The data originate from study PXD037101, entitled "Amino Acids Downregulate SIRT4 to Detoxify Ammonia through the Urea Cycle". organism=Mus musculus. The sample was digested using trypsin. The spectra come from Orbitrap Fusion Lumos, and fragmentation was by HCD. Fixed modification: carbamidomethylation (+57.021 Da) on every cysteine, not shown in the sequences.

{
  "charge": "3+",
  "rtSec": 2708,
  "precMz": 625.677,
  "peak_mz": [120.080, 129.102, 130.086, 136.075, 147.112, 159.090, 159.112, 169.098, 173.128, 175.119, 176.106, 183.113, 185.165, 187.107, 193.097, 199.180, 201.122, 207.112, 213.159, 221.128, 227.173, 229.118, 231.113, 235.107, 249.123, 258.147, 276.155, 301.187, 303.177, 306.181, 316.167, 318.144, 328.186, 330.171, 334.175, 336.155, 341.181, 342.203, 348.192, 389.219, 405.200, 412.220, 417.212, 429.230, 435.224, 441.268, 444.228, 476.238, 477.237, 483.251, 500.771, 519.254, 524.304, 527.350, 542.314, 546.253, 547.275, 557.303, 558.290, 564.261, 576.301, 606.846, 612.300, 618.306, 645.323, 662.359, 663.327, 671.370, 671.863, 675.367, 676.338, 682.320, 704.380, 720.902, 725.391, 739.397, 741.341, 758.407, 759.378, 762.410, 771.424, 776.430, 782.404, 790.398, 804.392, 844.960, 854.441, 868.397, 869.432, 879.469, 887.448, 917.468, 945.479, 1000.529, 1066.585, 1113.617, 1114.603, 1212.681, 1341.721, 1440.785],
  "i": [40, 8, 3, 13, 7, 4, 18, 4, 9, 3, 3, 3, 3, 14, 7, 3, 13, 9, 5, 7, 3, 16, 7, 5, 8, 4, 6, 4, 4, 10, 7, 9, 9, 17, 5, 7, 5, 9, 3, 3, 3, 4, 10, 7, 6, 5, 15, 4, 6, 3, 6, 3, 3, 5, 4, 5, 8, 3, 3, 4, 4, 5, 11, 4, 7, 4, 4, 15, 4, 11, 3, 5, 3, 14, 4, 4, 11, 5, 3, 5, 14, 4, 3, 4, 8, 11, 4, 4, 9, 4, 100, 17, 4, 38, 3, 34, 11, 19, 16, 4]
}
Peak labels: y1 +K (147.112); y2 +E (276.155); y3 +E (405.200); y4 +A (476.238); y5 +A (547.275); y6 +K (675.367); y7 +D (790.398); y8 +P (887.448); y8(2+) (444.228); y9 +L (1000.529); y9(2+) (500.771); y10 +L (1113.617); y10(2+) (557.303); y11 +V (1212.681); y11(2+) (606.846); y12 +E (1341.721); y12(2+) (671.370); y13 +V (1440.785); y13(2+) (720.902); y14(2+) +T (771.424); y15(2+) +F (844.960); b2 +VS (187.107); b3 +F (334.175); b4 +T (435.224); b6 +VE (663.327); b7 +V (762.410); y1-18 (129.102); y1-17 (130.086); y2-18 (258.147); y8-18 (869.432); y12-18(2+) (662.359); y16-18(2+) (879.469); b2-18 (169.098); b3-18 (316.167); b4-18 (417.212); b6-18 (645.323); a2 (159.112); a3 (306.181); internal-TV-28 (173.128); internal-TV-18 (183.113); internal-VL-28 (185.165); internal-LL-28 (199.180); internal-TV (201.122); internal-SF-28 (207.112); internal-VL (213.159); internal-FT-28 (221.128); internal-LL (227.173); internal-VE (229.118); internal-FT-18 (231.113); internal-SF (235.107); internal-FT (249.123); internal-SFT-18 (318.144); internal-VEV (328.186); internal-SFT (336.155); internal-PDK (341.181); internal-EVL (342.203); internal-FTV (348.192); internal-PDKA (412.220); internal-VEVL (441.268); internal-FTVE (477.237); internal-PDKAAE (612.300); imm. F (120.080)
Hits:
* VSFTVEVLLPDKAAEEK (confidence 99%)
Modified residues: none
Calculated mass: 1874.0037 Da
Intensity explained: 76%
Bonds covered: 15 of 16
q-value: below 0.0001
From protein: SEC14-like protein 2 (Sec14l2, Q99J08)
Position in protein: 377-393